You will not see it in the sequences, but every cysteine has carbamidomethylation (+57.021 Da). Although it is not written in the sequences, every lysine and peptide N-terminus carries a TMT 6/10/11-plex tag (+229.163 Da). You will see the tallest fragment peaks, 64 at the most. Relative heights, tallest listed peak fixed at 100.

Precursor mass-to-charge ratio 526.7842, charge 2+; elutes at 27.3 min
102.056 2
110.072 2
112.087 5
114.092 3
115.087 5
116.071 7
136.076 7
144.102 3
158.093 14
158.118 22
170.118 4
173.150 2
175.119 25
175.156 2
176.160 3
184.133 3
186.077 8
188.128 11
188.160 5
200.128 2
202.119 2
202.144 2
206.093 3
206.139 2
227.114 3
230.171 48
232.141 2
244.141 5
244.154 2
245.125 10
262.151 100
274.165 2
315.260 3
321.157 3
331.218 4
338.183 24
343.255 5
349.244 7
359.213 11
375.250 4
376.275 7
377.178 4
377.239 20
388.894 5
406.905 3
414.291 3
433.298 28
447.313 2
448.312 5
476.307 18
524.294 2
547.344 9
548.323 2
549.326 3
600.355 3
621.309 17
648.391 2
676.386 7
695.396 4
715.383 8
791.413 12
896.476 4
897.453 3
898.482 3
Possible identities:
* FVAEN[+0.9840]SR 0.80
* FAVEDSR 0.20
Another sequence also explains some of the peaks.
Peak labels under the best match: 102.056 [Imm-E] | 112.087 [Imm-R-NH3] | 158.093 [y1-NH3] | 175.119 [y1] | 230.171 [tag ion] | 244.141 [y2-H2O] | 245.125 [y2-NH3] | 262.151 [y2] | 349.244 [a1] | 377.178 [y3] | 377.239 [b1] | 448.312 [a2] | 476.307 [b2] | 547.344 [b3] | 648.391 [a4] | 676.386 [b4] | 791.413 [b5]

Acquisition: Sample source (organism): Mus musculus. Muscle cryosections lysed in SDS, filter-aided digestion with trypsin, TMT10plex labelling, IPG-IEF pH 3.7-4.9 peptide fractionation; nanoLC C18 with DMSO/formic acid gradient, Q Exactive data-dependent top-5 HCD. The sample: strain: C57BL/6 background; material: tibialis anterior muscle; health: mixed: healthy and Duchenne muscular dystrophy models; multiplexed genotypes: wild type, mdx, mdx52 (3 mice each); fraction: IEF fraction 26. The protein sample was treated with trypsin for digestion. Spectra from Q Exactive, fragmentation method HCD.